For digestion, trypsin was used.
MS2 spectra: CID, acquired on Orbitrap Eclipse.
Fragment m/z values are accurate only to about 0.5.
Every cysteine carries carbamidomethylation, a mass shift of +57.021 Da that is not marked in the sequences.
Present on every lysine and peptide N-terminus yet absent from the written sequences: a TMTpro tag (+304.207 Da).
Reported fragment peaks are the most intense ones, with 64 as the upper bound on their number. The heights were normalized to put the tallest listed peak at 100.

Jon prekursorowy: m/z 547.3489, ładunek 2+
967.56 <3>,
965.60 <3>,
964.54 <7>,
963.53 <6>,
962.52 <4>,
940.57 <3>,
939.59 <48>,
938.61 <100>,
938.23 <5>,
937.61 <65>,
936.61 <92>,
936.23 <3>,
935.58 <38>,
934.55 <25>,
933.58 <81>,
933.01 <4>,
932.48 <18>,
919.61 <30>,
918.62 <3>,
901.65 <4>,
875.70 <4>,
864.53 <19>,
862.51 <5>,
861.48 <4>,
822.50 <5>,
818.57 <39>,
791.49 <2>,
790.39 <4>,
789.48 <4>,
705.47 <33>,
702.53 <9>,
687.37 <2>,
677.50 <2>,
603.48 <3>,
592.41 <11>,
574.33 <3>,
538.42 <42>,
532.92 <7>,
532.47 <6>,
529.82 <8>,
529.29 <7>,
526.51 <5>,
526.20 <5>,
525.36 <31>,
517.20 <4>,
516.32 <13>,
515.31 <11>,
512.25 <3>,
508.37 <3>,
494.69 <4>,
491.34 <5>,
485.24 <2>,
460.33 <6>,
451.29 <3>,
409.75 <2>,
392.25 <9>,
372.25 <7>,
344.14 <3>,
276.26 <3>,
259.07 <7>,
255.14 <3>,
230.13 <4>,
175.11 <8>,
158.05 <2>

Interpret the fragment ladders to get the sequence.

Precursor (2+) at m/z 547.3489: neutral mass 1092.683 Da.

y series, C-terminal residue first, counted from water plus a proton (19.018):
y1 175.11: +156.09 = R
y2 276.26: +101.15 = T
y(n) 603.48: +327.22 = an unread stretch
y(n) 702.53: +99.05 = V
Last y -> MH+ (whole peptide): 391.16 = S with the terminal +304.21

b series (read from the N-terminus; start 1.007, a proton):
b1 392.25: +391.24 = S with the terminal +304.21
b2 491.34: +99.09 = V
b3 592.41: +101.07 = T
b4 705.47: +113.06 = L/I
b5 818.57: +113.10 = L/I
b6 919.61: +101.04 = T
Whole peptide (MH+, less water) minus the last b ion: 156.07 = R

For the matched peptide, SVTLLTR, the calculated mass is 1092.683 Da. Note that the steps do not separate L from I.

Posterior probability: 99%
Marked peaks: y(1) = 175.11; y(2) = 276.26; y(3)-17 = 372.25; b(1) = 392.25; b(2) = 491.34; precursor-18^2+ = 538.42; b(3)-18 = 574.33; b(3) = 592.41; y(5) = 603.48; a(4) = 677.50; b(4)-18 = 687.37; y(6) = 702.53; b(4) = 705.47; b(5) = 818.57; b(6)-18 = 901.65; b(6) = 919.61